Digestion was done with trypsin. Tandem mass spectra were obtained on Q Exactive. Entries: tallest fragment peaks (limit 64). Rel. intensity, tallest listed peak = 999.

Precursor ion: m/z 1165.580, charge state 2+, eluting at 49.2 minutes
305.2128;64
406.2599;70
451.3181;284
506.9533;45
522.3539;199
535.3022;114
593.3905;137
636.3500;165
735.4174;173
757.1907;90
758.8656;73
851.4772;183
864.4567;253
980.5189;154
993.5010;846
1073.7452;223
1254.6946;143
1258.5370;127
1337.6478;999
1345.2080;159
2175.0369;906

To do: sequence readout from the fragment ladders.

The precursor, m/z 1165.580 with charge state 2+, has neutral mass 2329.145 Da.

y-ion ladder, read starting at the C-terminus, from H2O plus a proton (19.018):
y1 451.3181: +432.3003 = K(+304.21)
y2 522.3539: +71.0358 = A
y3 593.3905: +71.0366 = A
y5 851.4772: +258.0867 = a mass that would fit E + E
y6 980.5189: +129.0417 = E
y? 1337.6478: +357.1289 = residues left unassigned
Delta mass, final y ion to intact peptide (MH+): 992.50 = residues left unassigned

b ladder from the N-terminus, baseline proton = 1.007:
b1 406.2599: +405.2526 = T with the terminal +304.21
b2 535.3022: +129.0423 = E
b3 636.3500: +101.0478 = T
b4 735.4174: +99.0674 = V
b5 864.4567: +129.0393 = E
b6 993.5010: +129.0443 = E

That gives [TMTpro]-TETVEE[gap 357.1289]E[gap 258.0867]AAK[TMTpro]; these steps do not settle the rest.

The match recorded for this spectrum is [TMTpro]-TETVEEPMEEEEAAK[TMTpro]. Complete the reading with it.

PME accounts for the 357.1289 gap (calc. 357.136).
EE accounts for the 258.0867 gap (calc. 258.085).
Its calculated mass is 2329.149 Da, and the precursor gives 2329.145.

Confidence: high, 99%
Assigned peaks: cleaved tag 305.2128, b_1 406.2599, y_1 451.3181, y_2 522.3539, b_2 535.3022, y_3 593.3905, b_3 636.3500, b_4 735.4174, y_5 851.4772, b_5 864.4567, y_6 980.5189, b_6 993.5010, y_9 1337.6478